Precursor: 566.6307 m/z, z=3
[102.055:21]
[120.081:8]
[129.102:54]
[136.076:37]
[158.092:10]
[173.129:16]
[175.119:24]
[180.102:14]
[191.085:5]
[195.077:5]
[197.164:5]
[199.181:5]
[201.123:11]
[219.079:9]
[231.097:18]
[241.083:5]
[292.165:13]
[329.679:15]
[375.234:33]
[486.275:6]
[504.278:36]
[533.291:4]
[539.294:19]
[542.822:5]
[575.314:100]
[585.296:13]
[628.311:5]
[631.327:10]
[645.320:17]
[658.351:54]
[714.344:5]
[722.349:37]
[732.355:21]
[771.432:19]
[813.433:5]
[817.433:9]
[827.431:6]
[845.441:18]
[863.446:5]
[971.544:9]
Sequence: EEYKLSLLM(+15.99)AESLR (0.90)
Modified residues: oxidation on M9; Elemental formula: C74H124N18O25S; Monoisotopic mass: 1696.8706 Da; Explained intensity: 72%; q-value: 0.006; From protein: Extracellular serine/threonine protein kinase FAM20C (FAM20C, Q8IXL6); Location: 517-530; Species: Homo sapiens; Residues whose order the peaks leave open: E1-L7, S12-L13
What each peak is:
  175.119 y1
  375.234 y3
  504.278 y4
  575.314 y5
  722.349 y6
  863.446 b7
  158.092 y1-NH3
  658.351 y6-CH4SO
  771.432 y7-CH4SO
  241.083 b2-H2O
  645.320 b5-H2O
  732.355 b6-H2O
  845.441 b7-H2O
  102.055 a1
  231.097 a2
  173.129 internal-LS-CO
  191.085 internal-M(+15.99)A-CO
  201.123 internal-LS
  219.079 internal-M(+15.99)A
  292.165 internal-YK
  136.076 imm(Y)

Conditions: Sampled organism(s): Homo sapiens. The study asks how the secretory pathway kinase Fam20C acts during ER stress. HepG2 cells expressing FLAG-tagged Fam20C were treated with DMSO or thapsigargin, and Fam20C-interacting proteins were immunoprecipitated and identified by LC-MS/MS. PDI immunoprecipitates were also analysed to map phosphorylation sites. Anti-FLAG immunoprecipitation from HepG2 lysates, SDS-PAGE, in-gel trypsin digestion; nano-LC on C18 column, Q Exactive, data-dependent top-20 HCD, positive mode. The digestion used trypsin. Precursors were fragmented using HCD; instrument: Q Exactive.